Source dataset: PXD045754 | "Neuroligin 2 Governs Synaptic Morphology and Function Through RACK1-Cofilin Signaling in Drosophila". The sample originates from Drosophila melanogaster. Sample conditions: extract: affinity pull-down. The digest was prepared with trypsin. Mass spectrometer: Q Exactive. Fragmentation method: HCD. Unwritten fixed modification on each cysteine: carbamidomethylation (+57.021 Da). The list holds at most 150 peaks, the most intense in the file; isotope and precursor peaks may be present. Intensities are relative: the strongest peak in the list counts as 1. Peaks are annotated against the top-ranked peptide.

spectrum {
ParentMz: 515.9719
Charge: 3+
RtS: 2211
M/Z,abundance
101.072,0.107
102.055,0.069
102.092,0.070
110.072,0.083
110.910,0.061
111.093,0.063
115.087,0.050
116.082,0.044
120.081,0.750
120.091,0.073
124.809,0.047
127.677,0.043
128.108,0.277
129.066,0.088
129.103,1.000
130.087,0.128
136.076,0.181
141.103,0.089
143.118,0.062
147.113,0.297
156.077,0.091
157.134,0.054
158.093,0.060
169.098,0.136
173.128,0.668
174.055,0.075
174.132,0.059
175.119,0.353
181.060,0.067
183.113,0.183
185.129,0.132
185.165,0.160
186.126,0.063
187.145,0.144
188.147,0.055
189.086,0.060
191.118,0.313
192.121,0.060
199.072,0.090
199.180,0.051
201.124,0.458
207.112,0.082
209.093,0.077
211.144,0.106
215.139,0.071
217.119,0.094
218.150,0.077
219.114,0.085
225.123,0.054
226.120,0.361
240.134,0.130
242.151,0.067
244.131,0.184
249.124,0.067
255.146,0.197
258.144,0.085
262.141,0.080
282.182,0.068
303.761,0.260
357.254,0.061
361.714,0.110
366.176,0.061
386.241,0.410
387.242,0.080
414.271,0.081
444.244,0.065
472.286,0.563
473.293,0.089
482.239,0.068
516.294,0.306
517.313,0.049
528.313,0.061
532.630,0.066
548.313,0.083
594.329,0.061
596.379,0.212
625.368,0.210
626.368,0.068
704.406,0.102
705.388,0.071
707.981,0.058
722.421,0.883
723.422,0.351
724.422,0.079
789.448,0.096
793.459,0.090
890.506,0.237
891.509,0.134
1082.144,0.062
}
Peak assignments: 129.103: y1-18; 130.087: y1-17; 147.113: y1; 173.128: a2; 174.132: a2+i; 183.113: b2-18; 201.124: b2; 282.182: b3-18; 357.254: y3; 361.714: y7^2; 366.176: internal PPNG; 414.271: y4; 625.368: y6; 626.368: y6+i; 705.388: y7-17; 722.421: y7; 723.422: y7+i; 724.422: y7+2i; 793.459: y8; 890.506: y9; 891.509: y9+i
Possible peptides: {"VTVIDKPAPPNGPLK": 0.99}
PTMs: none; Formula: C71H120N18O20; Precursor mass error: +0.8 ppm; Matched intensity: 38%; Bonds covered: 8 of 14; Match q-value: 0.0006; Protein's organism: Drosophila melanogaster